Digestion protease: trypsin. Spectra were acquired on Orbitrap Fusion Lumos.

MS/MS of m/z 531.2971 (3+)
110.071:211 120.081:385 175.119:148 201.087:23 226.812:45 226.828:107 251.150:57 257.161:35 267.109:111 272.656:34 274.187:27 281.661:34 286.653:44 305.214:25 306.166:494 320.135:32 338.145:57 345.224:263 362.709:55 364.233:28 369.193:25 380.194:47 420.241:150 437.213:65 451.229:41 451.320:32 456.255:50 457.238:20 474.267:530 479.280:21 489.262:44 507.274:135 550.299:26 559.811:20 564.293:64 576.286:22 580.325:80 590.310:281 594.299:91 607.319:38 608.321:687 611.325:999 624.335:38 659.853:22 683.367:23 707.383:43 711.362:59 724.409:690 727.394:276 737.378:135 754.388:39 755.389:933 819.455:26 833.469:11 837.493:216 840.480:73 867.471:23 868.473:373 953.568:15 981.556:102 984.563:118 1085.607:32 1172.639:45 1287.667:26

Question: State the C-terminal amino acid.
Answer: Arginine, symbol R.

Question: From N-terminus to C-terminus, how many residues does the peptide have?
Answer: A total of 11 residues.

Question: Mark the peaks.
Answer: 175.119 y1 +R; 274.187 y2 +V; 345.224 y3 +A; 474.267 y4 +E; 611.325 y5 +H; 306.166 y5++; 724.409 y6 +I; 362.709 y6++; 837.493 y7 +I; 984.563 y8 +F; 1085.607 y9 +T; 1172.639 y10 +S; 420.241 b1 +[+304.2071]-D; 507.274 b2 +S; 608.321 b3 +T; 755.389 b4 +F; 868.473 b5 +I; 981.556 b6 +I; 559.811 b7++ +H; 624.335 b8++ +E; 659.853 b9++ +A; 257.161 y2-NH3; 456.255 y4-H2O; 457.238 y4-NH3; 594.299 y5-NH3; 707.383 y6-NH3; 489.262 b2-H2O; 590.310 b3-H2O; 737.378 b4-H2O; 479.280 a2; 580.325 a3; 727.394 a4; 840.480 a5; 953.568 a6; 201.087 int EA; 251.150 int IH; 267.109 int HE; 320.135 int HEA-H2O; 338.145 int HEA; 364.233 int IIH; 380.194 int IHE; 437.213 int HEAV; 451.229 int IHEA; 110.071 imm. H; 120.081 imm. F; 305.214 cleaved tag

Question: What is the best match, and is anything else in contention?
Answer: [+304.2071]-DSTFIIHEAVR
Estimated probability: 0.99

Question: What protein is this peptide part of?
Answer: Large ribosomal subunit protein uL13 (rplM, Q6MQH5), residues 96 to 106.

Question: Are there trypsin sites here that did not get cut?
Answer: None.

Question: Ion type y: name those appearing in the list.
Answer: y1, y2, y3, y4, y5, y6, y7, y8, y9 and y10.